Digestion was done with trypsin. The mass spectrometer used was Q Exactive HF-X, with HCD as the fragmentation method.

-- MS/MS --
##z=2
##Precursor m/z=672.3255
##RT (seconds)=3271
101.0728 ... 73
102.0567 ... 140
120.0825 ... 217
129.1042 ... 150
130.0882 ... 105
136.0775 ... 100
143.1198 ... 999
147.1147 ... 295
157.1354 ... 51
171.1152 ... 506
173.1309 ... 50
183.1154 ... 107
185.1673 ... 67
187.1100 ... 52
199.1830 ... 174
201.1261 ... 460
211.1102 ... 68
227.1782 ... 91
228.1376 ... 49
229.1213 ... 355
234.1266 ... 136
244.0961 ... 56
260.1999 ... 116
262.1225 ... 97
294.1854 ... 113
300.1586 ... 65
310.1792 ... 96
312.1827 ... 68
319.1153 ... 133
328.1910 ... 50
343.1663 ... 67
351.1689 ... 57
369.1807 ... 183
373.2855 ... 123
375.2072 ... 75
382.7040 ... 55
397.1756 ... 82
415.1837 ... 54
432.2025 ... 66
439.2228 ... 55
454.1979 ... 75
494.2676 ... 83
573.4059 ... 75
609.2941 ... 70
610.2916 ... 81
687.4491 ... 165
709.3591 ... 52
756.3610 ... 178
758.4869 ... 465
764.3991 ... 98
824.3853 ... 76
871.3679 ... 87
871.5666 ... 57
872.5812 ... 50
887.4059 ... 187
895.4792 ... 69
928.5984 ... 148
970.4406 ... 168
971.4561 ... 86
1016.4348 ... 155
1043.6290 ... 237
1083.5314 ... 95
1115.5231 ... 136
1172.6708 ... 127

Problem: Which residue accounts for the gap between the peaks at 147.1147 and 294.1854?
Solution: With a residue mass of 147.0684, phenylalanine (F) matches the gap of 147.0707.

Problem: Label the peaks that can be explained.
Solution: y1 (147.1147), y2 (294.1854), y4 (494.2676), y5 (609.2941), y6 (756.3610), y7 (887.4059), y9 (1115.5231), b2 (229.1213), b3 (328.1910), y1-H2O (129.1042), y1-NH3 (130.0882), b2-H2O (211.1102), b3-H2O (310.1792), b4-H2O (439.2228), a1 (102.0567), a2 (201.1261), imm. F (120.0825)

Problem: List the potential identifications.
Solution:
* EVVEMFDAEFK - 99%
Further peaks fit a co-eluting peptide: NFIVDSEMFSR, 2+, precursor 672.83. Ions: b2 (262.1225), b3 (375.2072), y7 (871.3679), y8 (970.4406), y9 (1083.5314)